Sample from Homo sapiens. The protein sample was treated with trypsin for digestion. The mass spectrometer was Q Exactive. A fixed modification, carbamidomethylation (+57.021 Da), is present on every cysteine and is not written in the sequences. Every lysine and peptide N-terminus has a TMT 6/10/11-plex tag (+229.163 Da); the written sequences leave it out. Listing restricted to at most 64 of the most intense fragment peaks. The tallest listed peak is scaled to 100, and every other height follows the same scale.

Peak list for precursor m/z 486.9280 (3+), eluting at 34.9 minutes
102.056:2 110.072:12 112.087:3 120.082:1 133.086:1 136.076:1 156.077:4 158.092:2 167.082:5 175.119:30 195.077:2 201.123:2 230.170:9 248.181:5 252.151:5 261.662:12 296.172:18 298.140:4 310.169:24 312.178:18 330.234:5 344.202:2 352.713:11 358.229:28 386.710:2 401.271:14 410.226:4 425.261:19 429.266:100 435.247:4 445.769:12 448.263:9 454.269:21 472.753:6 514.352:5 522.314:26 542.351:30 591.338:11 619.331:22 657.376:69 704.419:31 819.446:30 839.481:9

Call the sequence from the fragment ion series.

The precursor at m/z 486.9280, charge 3+, has a neutral mass of 1457.762 Da.

Here is the y series, read from the C-terminus and starting from water plus a proton (19.018):
y1 175.119: +156.101 = R
y2 312.178: +137.059 = H
y3 425.261: +113.083 = L/I
y4 522.314: +97.053 = P
Gap between the last y ion and the whole peptide (MH+): 936.46 = an unresolved gap

We read the b series from the N-terminus, starting from a proton (1.007):
b ion 358.229: +357.222 = a gap, perhaps Q, or A + G, after taking off the terminal +229.16
b ion 429.266: +71.037 = A
b ion 542.351: +113.085 = L/I
b ion 657.376: +115.025 = D

Joining the ladders at b 657.376 and y 522.314: 280.09 = an unresolved gap

These steps get as far as (357.222 Da)ALD(280.09 Da)PLHR, leaving the gaps open. L stands for leucine or isoleucine, which have the same mass.

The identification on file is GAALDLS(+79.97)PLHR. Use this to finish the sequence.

357.222: (+229.16)-GA, 357.222 by calculation
280.09: LS(+79.97), 280.082 by calculation
Calculated mass 1457.759 Da; observed 1457.762 Da.

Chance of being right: 99%
Assigned peaks:
| m/z | ion |
|---|---|
| 175.119 | y1 |
| 312.178 | y2 |
| 425.261 | y3 |
| 522.314 | y4 |
| 261.662 | y4²⁺ |
| 358.229 | b2 |
| 429.266 | b3 |
| 542.351 | b4 |
| 657.376 | b5 |
| 158.092 | y1-NH3 |
| 591.338 | y5-H3PO4 |
| 296.172 | y5-H3PO4²⁺ |
| 704.419 | y6-H3PO4 |
| 352.713 | y6-H3PO4²⁺ |
| 819.446 | y7-H3PO4 |
| 410.226 | y7-H3PO4²⁺ |
| 839.481 | b7-H3PO4 |
| 330.234 | a2 |
| 401.271 | a3 |
| 514.352 | a4 |
| 454.269 | precursor-H3PO4³⁺ |
| 110.072 | H immonium |
| 112.087 | R-NH3 immonium |
| 230.170 | intact tag |